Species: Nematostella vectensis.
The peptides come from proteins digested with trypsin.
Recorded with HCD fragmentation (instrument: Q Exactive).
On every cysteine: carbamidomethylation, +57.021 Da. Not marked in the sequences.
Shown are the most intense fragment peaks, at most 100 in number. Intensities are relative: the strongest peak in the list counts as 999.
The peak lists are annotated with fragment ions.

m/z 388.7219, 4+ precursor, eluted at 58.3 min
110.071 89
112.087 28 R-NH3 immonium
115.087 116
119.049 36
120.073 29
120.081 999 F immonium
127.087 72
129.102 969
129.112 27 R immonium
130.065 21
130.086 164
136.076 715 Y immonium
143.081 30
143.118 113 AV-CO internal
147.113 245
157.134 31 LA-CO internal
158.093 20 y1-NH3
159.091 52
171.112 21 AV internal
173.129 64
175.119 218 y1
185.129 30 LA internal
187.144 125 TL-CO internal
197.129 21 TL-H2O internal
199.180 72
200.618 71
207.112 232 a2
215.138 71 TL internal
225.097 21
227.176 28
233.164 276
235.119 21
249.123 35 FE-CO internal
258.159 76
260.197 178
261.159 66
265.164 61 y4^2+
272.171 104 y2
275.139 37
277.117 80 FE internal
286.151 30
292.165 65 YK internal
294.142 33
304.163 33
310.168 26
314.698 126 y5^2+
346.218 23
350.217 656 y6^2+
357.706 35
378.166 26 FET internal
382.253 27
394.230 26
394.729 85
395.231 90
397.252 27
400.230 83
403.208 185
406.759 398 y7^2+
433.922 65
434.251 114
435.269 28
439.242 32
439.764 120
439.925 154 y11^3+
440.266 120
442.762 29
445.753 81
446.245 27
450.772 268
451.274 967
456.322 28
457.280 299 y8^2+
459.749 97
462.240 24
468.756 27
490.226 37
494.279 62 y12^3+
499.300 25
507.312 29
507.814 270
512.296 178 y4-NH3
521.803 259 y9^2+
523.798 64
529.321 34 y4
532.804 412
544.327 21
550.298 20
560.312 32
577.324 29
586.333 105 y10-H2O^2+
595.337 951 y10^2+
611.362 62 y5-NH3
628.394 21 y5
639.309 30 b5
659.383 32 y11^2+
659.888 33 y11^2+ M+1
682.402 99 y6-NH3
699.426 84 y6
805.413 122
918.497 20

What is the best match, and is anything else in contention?
AYKFETLAVTRPR
Match confidence: 0.99

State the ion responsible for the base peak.
The peak at m/z 120.081 is the ion F immonium, which here means the immonium ion of phenylalanine.